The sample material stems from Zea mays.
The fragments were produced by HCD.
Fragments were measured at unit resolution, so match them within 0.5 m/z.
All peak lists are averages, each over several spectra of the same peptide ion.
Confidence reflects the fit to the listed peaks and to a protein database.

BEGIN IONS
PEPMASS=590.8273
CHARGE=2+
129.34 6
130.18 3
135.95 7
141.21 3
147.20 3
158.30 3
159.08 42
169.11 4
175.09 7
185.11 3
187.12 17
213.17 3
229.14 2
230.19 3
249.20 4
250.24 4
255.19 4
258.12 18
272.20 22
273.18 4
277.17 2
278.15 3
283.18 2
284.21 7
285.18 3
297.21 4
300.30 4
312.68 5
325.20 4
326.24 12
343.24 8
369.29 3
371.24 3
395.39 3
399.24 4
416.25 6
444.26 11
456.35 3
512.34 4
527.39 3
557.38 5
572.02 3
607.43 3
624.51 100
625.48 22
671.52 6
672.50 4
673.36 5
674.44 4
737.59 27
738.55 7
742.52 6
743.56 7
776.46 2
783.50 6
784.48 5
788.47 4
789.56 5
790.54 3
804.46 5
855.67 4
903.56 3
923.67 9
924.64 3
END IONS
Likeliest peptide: DAAWLPALPAR
Probability: 98%
Modified residues: none; Molecular formula: C55H85N15O14; Theoretical neutral mass: 1179.6400 Da; Bond coverage: 8 of 10; Order not fixed by the main ion series: D1-A2, P9-A10
What each peak is: y6 at 624.51 | y7 at 737.59 | y6 M+1 at 625.48 | b3 at 258.12 | b2 at 187.12 | y3-NH3 at 326.24 | b4 at 444.26 | y8 at 923.67 | y3 at 343.24 | y1 at 175.09 | y7 M+1 at 738.55 | a4 at 416.25 | b5 at 557.38 | b2-H2O at 169.11 | y6-NH3 at 607.43 | y5 at 527.39 | y4 at 456.35 | a3 at 230.19 | y8 M+1 at 924.64 | y2-NH3 at 229.14